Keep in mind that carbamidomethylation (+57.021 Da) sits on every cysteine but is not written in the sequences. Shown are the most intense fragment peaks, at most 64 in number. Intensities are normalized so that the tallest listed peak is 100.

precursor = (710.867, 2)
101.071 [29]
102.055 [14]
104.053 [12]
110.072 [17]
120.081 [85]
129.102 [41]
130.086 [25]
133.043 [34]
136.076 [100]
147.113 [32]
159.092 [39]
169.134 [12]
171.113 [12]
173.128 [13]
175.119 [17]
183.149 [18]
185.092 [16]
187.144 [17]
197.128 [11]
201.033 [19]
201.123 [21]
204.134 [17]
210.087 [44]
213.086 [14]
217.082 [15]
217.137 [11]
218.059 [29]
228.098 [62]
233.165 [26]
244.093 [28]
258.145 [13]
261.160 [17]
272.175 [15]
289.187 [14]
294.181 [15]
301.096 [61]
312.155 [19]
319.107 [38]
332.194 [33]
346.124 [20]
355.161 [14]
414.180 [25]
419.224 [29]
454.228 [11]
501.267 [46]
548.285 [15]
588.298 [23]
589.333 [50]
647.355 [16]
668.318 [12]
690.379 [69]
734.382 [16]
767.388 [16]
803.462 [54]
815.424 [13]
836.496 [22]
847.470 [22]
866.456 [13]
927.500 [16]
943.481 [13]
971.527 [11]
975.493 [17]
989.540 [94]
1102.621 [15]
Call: GCTIWLTGLSGAGK
Match confidence: 99%
Alternative assignments: none close
Modifications: only the fixed ones
Molecular formula: C62H101N17O19S
Calculated monoisotopic mass: 1419.7180 Da
Matched intensity: 41%
Backbone bonds with an ion: 10 of 13
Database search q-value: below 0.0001
Protein: 3'-phosphoadenosine 5'-phosphosulfate synthase 2a (LOC127377632, A0A8C4HH16)
Location: 90-103
Precursor neutral mass: 1419.719 Da
Stretches of unproven order: G1-C2, G8-L9, G11-A12
Annotation:
- 129.102: y1-H2O
- 130.086: y1-NH3
- 133.043: Imm-C(cam)
- 147.113: y1
- 159.092: Imm-W
- 204.134: y2
- 218.059: b2
- 258.145: y3-NH3
- 301.096: b3-H2O
- 319.107: b3
- 332.194: y4
- 414.180: b4-H2O
- 419.224: y5
- 589.333: y7
- 690.379: y8
- 803.462: y9
- 971.527: y10-H2O
- 989.540: y10
- 1102.621: y11

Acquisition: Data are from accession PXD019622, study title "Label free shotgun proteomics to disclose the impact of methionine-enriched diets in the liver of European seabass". organism=Dicentrarchus labrax. Recorded for this sample: material: liver; time: 85 days of feeding. Enzyme: trypsin. Instrument | Q Exactive.